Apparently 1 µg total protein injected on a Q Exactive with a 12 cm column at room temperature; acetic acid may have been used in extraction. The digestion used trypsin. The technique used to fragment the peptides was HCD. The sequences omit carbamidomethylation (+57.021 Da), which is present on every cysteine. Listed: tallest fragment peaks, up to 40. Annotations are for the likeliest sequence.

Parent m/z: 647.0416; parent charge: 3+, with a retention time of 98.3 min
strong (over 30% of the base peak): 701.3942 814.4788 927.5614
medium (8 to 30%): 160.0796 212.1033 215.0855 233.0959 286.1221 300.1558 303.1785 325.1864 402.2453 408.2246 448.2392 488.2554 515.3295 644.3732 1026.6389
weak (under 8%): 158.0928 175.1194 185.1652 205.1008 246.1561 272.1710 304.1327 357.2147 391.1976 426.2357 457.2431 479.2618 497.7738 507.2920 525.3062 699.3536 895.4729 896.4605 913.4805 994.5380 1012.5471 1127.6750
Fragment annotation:
y1	175.1194
y2	246.1561
y3	303.1785
y4	402.2453
y5	515.3295
y6	644.3732
y7	701.3942
y8	814.4788
y9	927.5614
y10	1026.6389
y11	1127.6750
b2	233.0959
b3	304.1327
b5	488.2554
b7	699.3536
b9	913.4805
b10	1012.5471
y1-NH3	158.0928
b2-H2O	215.0855
b3-H2O	286.1221
b9-H2O	895.4729
b9-NH3	896.4605
b10-H2O	994.5380
a2	205.1008
internal-PN	212.1033
internal-LGE	300.1558
internal-PNL	325.1864
internal-TALA	357.2147
internal-PNLT	426.2357
internal-PNLTV	525.3062
Suggested sequence: MTALAPNLTVLLGELVGAR - very high, 99%
Precursor error: +3.0 ppm; Neutral mass: 1938.103 Da; Order not shown by the fragments: M1-T2, L4-A5, P6-N7